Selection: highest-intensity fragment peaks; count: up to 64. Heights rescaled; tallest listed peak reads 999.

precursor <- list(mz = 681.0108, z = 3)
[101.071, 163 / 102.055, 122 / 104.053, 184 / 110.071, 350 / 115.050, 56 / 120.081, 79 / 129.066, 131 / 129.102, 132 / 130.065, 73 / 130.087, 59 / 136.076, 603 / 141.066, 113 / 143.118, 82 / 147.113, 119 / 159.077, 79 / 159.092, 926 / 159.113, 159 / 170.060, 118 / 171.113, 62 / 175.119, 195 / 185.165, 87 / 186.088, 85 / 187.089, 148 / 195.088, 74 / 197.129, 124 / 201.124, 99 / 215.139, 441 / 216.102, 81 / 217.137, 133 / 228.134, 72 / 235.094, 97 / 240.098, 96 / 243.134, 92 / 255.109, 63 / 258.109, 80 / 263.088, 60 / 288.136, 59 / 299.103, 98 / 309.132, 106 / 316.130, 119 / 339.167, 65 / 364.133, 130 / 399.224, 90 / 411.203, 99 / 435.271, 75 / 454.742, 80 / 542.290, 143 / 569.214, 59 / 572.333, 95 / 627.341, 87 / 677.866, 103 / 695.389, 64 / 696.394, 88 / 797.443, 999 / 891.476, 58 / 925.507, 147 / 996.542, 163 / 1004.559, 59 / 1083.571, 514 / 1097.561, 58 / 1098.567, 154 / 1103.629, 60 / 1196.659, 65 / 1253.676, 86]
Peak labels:
175.12: y(1)
435.27: y(3)
572.33: y(4)
797.44: y(6)
399.22: y(6)^2+
925.51: y(7)
996.54: y(8)
1083.57: y(9)
542.29: y(9)^2+
1196.66: y(10)
1253.68: y(11)
627.34: y(11)^2+
677.87: y(12)^2+
243.13: b(2)
454.74: y(7)-NH3^2+
411.20: b(3)-H2O
102.06: a(1)
215.14: a(2)
141.07: internal-TG-H2O
143.12: internal-GI-CO
159.08: internal-TG
171.11: internal-GI
201.12: internal-IS
288.14: internal-WE-CO
316.13: internal-WE
101.07: imm Q
110.07: imm H
120.08: imm F
159.09: imm W
Possible sequences:
1. ELWEETGISAQPQHFIR | 0.99
Modifications: none | Calculated monoisotopic mass: 2040.0065 Da | Error: +2.0 ppm | Intensity explained: 60% | Bond coverage: 11 of 16 | Order not shown by the fragments: E1-L2, W3-E5, P12-Q13, F15-I16

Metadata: Cleaved with trypsin. Ion dissociation was performed by HCD.